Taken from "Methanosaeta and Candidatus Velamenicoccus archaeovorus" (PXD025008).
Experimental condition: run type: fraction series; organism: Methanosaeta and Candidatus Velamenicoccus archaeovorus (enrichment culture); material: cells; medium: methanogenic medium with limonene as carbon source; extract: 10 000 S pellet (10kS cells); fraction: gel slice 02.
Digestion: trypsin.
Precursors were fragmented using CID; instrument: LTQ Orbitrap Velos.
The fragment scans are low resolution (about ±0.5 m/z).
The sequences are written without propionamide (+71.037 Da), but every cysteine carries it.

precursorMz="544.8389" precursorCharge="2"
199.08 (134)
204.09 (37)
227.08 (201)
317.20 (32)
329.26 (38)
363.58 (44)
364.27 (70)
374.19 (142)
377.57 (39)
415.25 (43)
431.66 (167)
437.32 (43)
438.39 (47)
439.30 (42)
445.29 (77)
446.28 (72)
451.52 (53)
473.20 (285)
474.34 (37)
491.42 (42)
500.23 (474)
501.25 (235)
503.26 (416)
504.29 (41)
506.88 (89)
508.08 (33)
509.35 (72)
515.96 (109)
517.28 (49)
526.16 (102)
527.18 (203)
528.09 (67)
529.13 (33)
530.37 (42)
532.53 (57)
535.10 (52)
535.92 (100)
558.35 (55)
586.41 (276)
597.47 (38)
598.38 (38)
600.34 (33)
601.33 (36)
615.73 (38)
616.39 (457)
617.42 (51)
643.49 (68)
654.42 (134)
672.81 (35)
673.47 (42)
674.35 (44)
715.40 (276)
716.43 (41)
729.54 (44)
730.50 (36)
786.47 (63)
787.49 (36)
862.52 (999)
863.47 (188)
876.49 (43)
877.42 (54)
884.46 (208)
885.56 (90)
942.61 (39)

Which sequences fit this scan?
LLFVIGDIAK [99%]

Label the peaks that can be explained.
862.52: y8+, 616.39: y6+, 503.26: y5+, 473.20: b4+, 586.41: b5+, 715.40: y7+, 227.08: b2+, 863.47: y8+ 13C, 431.66: y8++, 374.19: b3+, 199.08: a2+, 535.92: p-H2O++, 445.29: a4+, 446.28: y4+, 643.49: b6+, 558.35: a5+, 617.42: y6+ 13C, 504.29: y5+ 13C, 716.43: y7+ 13C, 942.61: b9+, 474.34: b4+ 13C

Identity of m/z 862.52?
Identity of m/z 862.52: y8+ - the last 8 residues (FVIGDIAK), charge 1+.

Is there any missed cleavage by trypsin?
Zero missed sites.